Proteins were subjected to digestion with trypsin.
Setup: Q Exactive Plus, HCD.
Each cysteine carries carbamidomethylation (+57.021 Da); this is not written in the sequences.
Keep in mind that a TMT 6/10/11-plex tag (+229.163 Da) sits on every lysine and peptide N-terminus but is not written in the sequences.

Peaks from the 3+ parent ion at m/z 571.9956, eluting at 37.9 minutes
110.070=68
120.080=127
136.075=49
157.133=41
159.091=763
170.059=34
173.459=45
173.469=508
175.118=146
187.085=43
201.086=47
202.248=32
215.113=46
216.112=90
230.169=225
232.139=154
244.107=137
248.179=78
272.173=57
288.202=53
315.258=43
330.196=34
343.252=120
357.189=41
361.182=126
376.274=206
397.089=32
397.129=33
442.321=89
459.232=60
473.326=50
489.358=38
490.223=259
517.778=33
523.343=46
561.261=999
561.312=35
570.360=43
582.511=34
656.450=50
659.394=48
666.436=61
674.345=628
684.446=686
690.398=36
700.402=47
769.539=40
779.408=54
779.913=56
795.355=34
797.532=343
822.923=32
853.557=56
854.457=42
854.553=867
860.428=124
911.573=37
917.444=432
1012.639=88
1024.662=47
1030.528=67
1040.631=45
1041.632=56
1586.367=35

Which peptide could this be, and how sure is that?
LVELLGWLAEEGR, probability 99%

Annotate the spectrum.
y5 = 561.261 | b6 = 854.553 | imm W = 159.091 | b4 = 684.446 | y6 = 674.345 | y8 = 917.444 | b5 = 797.532 | y4 = 490.223 | intact tag = 230.169 | y2 = 232.139 | y1 = 175.118 | GW internal = 244.107 | y3 = 361.182 | y7 = 860.428 | b1 = 343.252 | GW-CO internal = 216.112 | b2 = 442.321 | a7 = 1012.639 | y9 = 1030.528 | b4-H2O = 666.436 | b7 13C = 1041.632 | a4 = 656.450 | AE internal = 201.086 | y2-NH3 = 215.113 | b7 = 1040.631 | a1 = 315.258 | LGW internal = 357.189 | a5 = 769.539

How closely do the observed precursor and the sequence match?
That is an error of -0.8 ppm, since the calculated m/z is 571.9961.